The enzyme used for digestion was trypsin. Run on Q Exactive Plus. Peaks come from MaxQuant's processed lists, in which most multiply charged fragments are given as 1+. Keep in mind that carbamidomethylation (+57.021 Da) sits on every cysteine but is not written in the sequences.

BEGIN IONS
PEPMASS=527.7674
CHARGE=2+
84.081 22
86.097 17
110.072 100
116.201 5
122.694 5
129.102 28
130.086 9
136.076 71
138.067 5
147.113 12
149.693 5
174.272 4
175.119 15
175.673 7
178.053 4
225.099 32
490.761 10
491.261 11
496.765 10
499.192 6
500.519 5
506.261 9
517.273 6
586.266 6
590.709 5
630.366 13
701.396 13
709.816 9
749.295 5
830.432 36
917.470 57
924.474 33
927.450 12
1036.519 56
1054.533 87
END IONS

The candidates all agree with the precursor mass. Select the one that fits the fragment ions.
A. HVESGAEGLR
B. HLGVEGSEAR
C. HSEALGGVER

Result: C, HSEALGGVER.

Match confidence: almost certain
Fragment assignments:
86.097 → immonium L/I
110.072 → immonium H
175.119 → y1
225.099 → b2
517.273 → y5
630.366 → y6
701.396 → y7
830.432 → y8
917.470 → y9
1054.533 → parent